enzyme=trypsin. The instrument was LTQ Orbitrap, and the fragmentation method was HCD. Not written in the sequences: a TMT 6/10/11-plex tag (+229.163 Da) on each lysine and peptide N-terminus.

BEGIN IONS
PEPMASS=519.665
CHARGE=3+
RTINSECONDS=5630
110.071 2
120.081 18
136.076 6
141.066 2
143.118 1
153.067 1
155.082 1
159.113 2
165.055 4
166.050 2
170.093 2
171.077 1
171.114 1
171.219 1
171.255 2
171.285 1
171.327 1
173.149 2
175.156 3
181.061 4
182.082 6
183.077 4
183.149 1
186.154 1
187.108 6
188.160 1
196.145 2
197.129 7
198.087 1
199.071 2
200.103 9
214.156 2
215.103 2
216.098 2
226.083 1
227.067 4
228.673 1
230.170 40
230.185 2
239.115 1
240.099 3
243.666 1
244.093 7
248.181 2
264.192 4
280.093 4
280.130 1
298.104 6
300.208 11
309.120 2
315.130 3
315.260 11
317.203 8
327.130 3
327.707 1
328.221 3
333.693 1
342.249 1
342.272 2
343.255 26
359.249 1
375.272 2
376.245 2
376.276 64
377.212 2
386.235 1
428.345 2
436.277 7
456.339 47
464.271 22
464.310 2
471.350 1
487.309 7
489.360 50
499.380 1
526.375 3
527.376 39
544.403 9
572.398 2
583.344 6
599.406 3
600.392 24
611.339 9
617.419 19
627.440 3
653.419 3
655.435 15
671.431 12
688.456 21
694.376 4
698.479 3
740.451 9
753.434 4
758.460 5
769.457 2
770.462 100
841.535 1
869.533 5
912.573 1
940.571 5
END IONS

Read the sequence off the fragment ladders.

The precursor has m/z 519.665 and charge 3+, which gives a neutral mass of 1555.973 Da.

y series, C-terminal end first, starting from the mass of water plus a proton (19.018):
y1 376.276: +357.258 = K(+229.16)
y2 489.360: +113.084 = L/I
y3 617.419: +128.059 = Q
y4 688.456: +71.037 = A
The last y ion falls 868.52 short of MH+, which corresponds to an open gap

b ladder (N-terminus first), start = proton (1.007):
b1 343.255: +342.248 = L/I with the terminal +229.16
b2 456.339: +113.084 = L/I
b3 527.376: +71.037 = A
b4 655.435: +128.059 = Q
b5 770.462: +115.027 = D
b6 869.533: +99.071 = V
b7 940.571: +71.038 = A
What is left from the last b ion to MH+ less water: 598.40 = an open gap

The match is ILAQDVAQLK (calculated mass 1555.970 Da). These steps cannot tell L from I.

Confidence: high, 99%
Identified fragments:
770.462,b5
376.276,y1
489.360,y2
456.339,b2
230.170,cleaved tag
527.376,b3
343.255,b1
600.392,y3-NH3
688.456,y4
617.419,y3
655.435,b4
671.431,y4-NH3
315.260,a1
200.103,internal AQ
244.093,internal QD
187.108,internal DV-CO
869.533,b6
940.571,b7
753.434,b5-NH3
627.440,a4
599.406,y3-H2O
315.130,internal AQD
216.098,internal QD-CO
215.103,internal DV
428.345,a2
143.118,internal VA-CO
912.573,a7
841.535,a6
499.380,a3
171.114,internal VA
471.350,y2-H2O
359.249,y1-NH3